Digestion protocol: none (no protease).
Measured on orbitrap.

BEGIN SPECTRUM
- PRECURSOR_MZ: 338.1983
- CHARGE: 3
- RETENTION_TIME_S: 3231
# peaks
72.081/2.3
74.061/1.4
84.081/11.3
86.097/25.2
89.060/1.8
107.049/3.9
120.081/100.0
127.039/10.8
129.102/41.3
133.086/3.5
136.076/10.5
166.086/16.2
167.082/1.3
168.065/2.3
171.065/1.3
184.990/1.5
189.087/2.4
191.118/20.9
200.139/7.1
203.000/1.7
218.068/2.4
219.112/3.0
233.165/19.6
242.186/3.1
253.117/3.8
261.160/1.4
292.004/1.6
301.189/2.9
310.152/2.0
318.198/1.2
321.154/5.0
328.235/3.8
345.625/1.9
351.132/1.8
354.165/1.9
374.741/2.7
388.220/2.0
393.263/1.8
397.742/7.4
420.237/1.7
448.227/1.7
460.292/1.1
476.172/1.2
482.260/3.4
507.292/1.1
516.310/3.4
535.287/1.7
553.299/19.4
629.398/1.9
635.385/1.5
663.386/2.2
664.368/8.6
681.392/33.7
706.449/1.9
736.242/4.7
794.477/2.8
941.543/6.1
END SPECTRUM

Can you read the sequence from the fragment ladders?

In neutral form, the 3+ precursor at m/z 338.1983 has a mass of 1011.573 Da.

y series (read from the C-terminus; start 19.018, water plus a proton):
y1 166.086: +147.068 = F
y2 253.117: +87.031 = S
y3 354.165: +101.048 = T
y4 482.260: +128.095 = K
y5 553.299: +71.039 = A
y6 681.392: +128.093 = K
y7 794.477: +113.085 = L/I
y8 941.543: +147.066 = F
The last y ion falls 71.04 short of MH+, which corresponds to A

From the N-terminus, the b series, with one proton (1.007) as its origin:
b2 219.112: +218.105 = possibly A + F (order not shown)
b4 460.292: +241.180 = possibly K + L/I (order not shown)

The matched peptide reads AFLKAKTSF and has a calculated mass of 1011.575 Da. The steps do not tell L from I, so the letters chosen there are not shown by the ladders.

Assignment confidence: near certain, 99%
Ions assigned:
74.06,T immonium
84.08,K-NH3 immonium
86.10,L/I immonium
120.08,F immonium
166.09,y1
189.09,internal TS
191.12,a2
200.14,internal KA
219.11,b2
233.17,internal FL-CO
242.19,internal LK
253.12,y2
261.16,internal FL
301.19,internal AKT
328.24,internal KAK
354.17,y3
388.22,internal AKTS
397.74,y7^2+
460.29,b4
482.26,y4
535.29,y5-H2O
553.30,y5
663.39,y6-H2O
664.37,y6-NH3
681.39,y6
794.48,y7
941.54,y8